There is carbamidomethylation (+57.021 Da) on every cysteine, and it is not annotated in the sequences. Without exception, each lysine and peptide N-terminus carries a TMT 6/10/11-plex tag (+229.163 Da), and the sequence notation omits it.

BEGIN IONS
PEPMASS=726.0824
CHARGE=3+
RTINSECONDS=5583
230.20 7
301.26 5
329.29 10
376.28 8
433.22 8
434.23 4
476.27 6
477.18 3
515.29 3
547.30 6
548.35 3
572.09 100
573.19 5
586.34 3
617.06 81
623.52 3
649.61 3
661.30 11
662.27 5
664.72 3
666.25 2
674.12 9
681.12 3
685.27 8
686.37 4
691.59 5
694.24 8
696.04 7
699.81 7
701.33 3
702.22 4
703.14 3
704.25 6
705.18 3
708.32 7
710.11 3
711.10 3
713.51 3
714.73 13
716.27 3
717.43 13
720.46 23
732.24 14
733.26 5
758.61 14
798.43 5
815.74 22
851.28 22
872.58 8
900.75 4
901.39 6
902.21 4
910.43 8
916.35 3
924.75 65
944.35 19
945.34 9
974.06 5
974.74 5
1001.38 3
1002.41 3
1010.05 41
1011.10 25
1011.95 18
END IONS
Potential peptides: {"VFANAPDSACVIGLRK": 0.99}
PTMs: only the fixed ones
Chemical formula: C91[13C]8H164N24[15N]2O26S
Mass error: +0.6 ppm
Explained intensity: 48%
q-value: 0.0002
Protein: ATP-dependent 6-phosphofructokinase, liver type (Pfkl, P12382)
Protein positions: 699-714
Species: Mus musculus
Neutral mass: 2175.225 Da
Stretches of unproven order: S8-R15
Peak identities: {"301.26": "a(1)", "329.29": "b(1)", "376.28": "y(1)", "476.27": "b(2)", "477.18": "b(2) isotope", "547.30": "b(3)", "617.06": "y(9)^2+", "661.30": "b(4)", "662.27": "b(4) isotope", "674.12": "y(10)^2+", "685.27": "y(4)-17", "686.37": "y(4)-17 isotope", "720.46": "parent-18^3+", "732.24": "b(5)", "733.26": "b(5) isotope", "758.61": "y(12)^2+", "815.74": "y(13)^2+ or y(5)", "851.28": "y(14)^2+", "924.75": "y(15)^2+", "944.35": "b(7)", "945.34": "b(7) isotope"}

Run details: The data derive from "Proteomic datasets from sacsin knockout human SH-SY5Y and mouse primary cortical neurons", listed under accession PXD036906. The origin of the sample is Mus musculus. Digestion enzyme: trypsin. Fragmented using CID. The fragment scans are low resolution (about ±0.5 m/z).